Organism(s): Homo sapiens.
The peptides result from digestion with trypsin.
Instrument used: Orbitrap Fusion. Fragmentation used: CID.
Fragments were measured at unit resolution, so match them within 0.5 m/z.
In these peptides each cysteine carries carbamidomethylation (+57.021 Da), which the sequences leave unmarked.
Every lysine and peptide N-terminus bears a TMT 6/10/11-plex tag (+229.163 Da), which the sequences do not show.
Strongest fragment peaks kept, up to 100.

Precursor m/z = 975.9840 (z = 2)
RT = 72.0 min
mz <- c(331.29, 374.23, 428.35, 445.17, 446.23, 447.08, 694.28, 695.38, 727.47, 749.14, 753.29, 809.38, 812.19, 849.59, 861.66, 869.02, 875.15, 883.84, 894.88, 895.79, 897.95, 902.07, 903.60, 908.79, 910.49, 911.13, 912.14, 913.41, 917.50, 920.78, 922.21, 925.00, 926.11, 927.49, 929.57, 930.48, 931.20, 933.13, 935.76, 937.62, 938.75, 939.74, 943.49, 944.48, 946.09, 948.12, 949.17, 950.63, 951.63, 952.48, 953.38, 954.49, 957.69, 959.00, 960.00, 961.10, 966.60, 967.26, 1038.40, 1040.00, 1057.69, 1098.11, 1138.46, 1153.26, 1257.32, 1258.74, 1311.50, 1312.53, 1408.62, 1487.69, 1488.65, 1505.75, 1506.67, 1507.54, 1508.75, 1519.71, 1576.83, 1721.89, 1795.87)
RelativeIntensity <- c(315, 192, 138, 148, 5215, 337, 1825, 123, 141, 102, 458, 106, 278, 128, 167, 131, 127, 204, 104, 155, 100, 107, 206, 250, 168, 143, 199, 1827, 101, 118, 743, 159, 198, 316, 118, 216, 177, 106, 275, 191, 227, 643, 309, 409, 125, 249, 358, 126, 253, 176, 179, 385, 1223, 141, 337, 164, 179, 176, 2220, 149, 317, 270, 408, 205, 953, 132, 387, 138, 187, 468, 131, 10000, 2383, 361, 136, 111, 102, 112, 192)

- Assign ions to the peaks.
  y6 694.28; y10 1038.40; y13 +SAD 1311.50; y15 +PP 1505.75; y15^2 753.29; b1 +T 331.29; b2 +D 446.23; b7 913.41; b11 1257.32; y15-H2O 1487.69; b2 M+1 447.08; y6 M+1 695.38; y13 M+1 1312.53; y15 M+1 1506.67

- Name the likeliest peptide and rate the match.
  TDPPSADAGTDYVGISR - very strong, 99%